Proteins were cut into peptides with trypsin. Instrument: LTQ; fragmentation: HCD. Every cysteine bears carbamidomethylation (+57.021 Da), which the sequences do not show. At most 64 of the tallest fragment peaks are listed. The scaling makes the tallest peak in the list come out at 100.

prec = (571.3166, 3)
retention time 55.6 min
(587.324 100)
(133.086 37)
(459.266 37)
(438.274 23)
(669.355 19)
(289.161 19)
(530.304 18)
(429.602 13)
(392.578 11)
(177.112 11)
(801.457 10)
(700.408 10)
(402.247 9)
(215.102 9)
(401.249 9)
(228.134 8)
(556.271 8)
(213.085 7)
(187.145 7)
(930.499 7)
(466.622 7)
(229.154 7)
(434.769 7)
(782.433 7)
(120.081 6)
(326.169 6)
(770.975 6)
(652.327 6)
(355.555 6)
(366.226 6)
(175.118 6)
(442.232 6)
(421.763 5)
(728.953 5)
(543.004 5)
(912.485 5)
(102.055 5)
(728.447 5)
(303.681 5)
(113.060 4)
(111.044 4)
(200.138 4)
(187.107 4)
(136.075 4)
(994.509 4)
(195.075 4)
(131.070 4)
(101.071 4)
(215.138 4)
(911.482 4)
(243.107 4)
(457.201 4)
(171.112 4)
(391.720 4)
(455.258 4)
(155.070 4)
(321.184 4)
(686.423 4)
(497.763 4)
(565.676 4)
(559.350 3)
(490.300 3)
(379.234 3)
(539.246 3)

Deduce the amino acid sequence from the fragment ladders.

The precursor appears at m/z 571.3166 with charge 3+; its neutral mass is 1710.928 Da.

y series (read from the C-terminus; start 19.018, water plus a proton):
y1 175.118: +156.100 = R
y(n) 289.161: +114.043 = a gap consistent with N, or G + G
y(n) 402.247: +113.086 = L/I
y(n) 459.266: +57.019 = G
y(n) 530.304: +71.038 = A
y(n) 587.324: +57.020 = G
y(n) 700.408: +113.084 = L/I
y(n) 801.457: +101.049 = T
y(n) 930.499: +129.042 = E
End of the y ladder to MH+: 781.44 = a gap, not read here

From a start of one proton (1.007), the b ions read from the N-terminal end:
b2 215.102: +214.095 = a gap (could be D + V, in either order)
b4 442.232: +227.130 = a gap (could be A + R, or L/I + N, or Q + V, in either order)
b5 556.271: +114.039 = N
b6 669.355: +113.084 = L/I
b7 782.433: +113.078 = L/I
b8 911.482: +129.049 = E

Sequence with mass gaps: [214.095 Da][227.130 Da]NLLETLGAGL[114.043 Da]R. I and L are not distinguished.

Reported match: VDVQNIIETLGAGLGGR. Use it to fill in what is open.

Gap 214.095 -> VD (214.095)
Gap 227.130 -> VQ (227.127)
Gap 114.043 -> GG (114.043)
The peptide's calculated mass is 1710.926 Da.

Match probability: 0.99
Fragment annotation: immonium Q (101.071), immonium E (102.055), int LG (171.112), y1 (175.118), a2 (187.107), int TL-CO (187.145), int VQ-CO (200.138), b2 (215.102), int TL (215.138), int VQ (228.134), int QN (243.107), y3 (289.161), y4 (402.247), b4 (442.232), int VQNI (455.258), int DVQN (457.201), y5 (459.266), y6 (530.304), b5-NH3 (539.246), b5 (556.271), y7 (587.324), b6-NH3 (652.327), b6 (669.355), y8 (700.408), b7 (782.433), y9 (801.457), b8 (911.482), y10-H2O (912.485), y10 (930.499)